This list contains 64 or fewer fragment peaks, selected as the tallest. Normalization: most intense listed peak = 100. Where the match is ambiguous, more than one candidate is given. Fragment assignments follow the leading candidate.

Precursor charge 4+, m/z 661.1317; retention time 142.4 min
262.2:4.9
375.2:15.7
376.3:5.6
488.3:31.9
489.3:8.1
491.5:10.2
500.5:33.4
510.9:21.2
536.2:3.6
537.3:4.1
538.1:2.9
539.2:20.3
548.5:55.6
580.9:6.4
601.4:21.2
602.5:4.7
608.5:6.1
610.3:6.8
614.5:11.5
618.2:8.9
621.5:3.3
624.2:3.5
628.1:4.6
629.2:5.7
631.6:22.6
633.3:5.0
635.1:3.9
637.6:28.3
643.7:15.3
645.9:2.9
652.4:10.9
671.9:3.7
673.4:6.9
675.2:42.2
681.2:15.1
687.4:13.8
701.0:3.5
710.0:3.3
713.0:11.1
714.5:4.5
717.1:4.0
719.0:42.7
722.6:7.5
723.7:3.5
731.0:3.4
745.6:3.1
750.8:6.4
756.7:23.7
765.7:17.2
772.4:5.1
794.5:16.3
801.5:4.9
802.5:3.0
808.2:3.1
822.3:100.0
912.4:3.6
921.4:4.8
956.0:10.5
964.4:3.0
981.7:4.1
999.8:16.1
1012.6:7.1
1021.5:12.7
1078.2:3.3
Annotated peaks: 822.3 = b_11 2+, 548.5 = b_11 3+, 719.0 = b_16 3+, 500.5 = y_9 2+, 488.3 = y_4, 601.4 = y_5, 510.9 = b_10 3+, 765.7 = b_10 2+, 794.5 = b_18 3+, 999.8 = y_9, 375.2 = y_3, 643.7 = b_14 3+, 681.2 = b_15 3+, 1021.5 = b_15 2+, 614.5 = b_13 3+, 956.0 = b_14-NH3 2+ or b_14-H2O 2+, 489.3 = y_4 M+1, 376.3 = y_3 M+1, 772.4 = b_4, 801.5 = y_7, 262.2 = y_2, 602.5 = y_5 M+1, 714.5 = y_6, 981.7 = y_9-H2O, 621.5 = y_11 2+, 802.5 = y_7 M+1
Top candidate: [TMT6plex]-QWLDLHLHQEIPTSLLILSR, 99%
Mods: a TMT 6/10/11-plex tag on the N-terminus | Elemental formula: C119[13C]4H198N31[15N]O32 | Monoisotopic mass: 2640.4954 Da | Precursor mass error: +0.8 ppm | Explained intensity: 60% | Bond coverage: 10 of 19 | Protein match: Mitochondrial proton/calcium exchanger protein (LETM1, O95202) | Position in protein: 400-419 | Species: Homo sapiens | Neutral mass: 2640.498 Da | Order not shown by the fragments: Q1-D4, L5-Q9, P12-T13, S19-R20

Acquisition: The specimen is from Homo sapiens. Experimental condition: material: cells; health: high grade serous ovarian cancer; extract: acetyl-lysine peptide enrichment (acetylome); multiplexed conditions: cell line pairs (platinum-sensitive and resistant), carboplatin 8 h, 24 h or vehicle, plus bridge channel. The peptides come from proteins digested with trypsin. Mass spectrometer Orbitrap Fusion, fragmentation CID. Fragment tolerance: 0.5 m/z.